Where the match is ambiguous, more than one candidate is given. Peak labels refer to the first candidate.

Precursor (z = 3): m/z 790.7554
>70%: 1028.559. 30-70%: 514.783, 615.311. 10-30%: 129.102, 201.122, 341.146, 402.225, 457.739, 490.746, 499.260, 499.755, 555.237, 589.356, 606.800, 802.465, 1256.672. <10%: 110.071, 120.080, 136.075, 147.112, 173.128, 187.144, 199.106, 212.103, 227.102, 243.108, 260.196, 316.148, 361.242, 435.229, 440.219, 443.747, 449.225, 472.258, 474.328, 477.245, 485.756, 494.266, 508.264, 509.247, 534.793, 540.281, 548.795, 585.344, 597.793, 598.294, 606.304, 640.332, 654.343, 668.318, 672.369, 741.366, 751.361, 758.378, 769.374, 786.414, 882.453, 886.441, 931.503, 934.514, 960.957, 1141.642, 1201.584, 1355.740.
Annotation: y1-H2O+ 129.102, y1+ 147.112, internal LS-CO 173.128, internal PE-CO 199.106, internal LS 201.122, internal PE 227.102, internal NQ 243.108, y2+ 260.196, internal TVD 316.148, internal PEN 341.146, y3+ 361.242, b8-NH3++ 449.225, b8++ 457.739, b4+ 472.258, y4+ 474.328, b9-H2O++ 499.260, b9-NH3++ 499.755, b9++ 508.264, y9++ 514.783, b10-H2O++ 548.795, internal PENVD 555.237, b5+ 585.344, y5+ 589.356, b11-H2O++ 606.304, b11-NH3++ 606.800, b11++ 615.311, internal PENVDI 668.318, b6+ 672.369, b7+ 786.414, y7+ 802.465, b16-H2O++ 882.453, y8+ 931.503, y9+ 1028.559, y10+ 1141.642, y11+ 1256.672, y12+ 1355.740
Plausible peptides:
1) M[Oxidation]KT[Dehydrated]ILSNQTVDIPENVDITLK | 80%
Neutral mass: 2369.244 Da

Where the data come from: In terms of species, the sample is from Homo sapiens. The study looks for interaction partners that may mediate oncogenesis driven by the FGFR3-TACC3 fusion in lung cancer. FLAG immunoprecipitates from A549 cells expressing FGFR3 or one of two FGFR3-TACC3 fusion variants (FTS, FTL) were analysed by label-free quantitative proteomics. Sample conditions: strain: A549; material: cell lysate immunoprecipitate; genotype: FGFR3 overexpression; extract: anti-FLAG immunoprecipitation. The protein sample was treated with trypsin for digestion. Fragmentation: HCD; instrument: Orbitrap Exploris 480.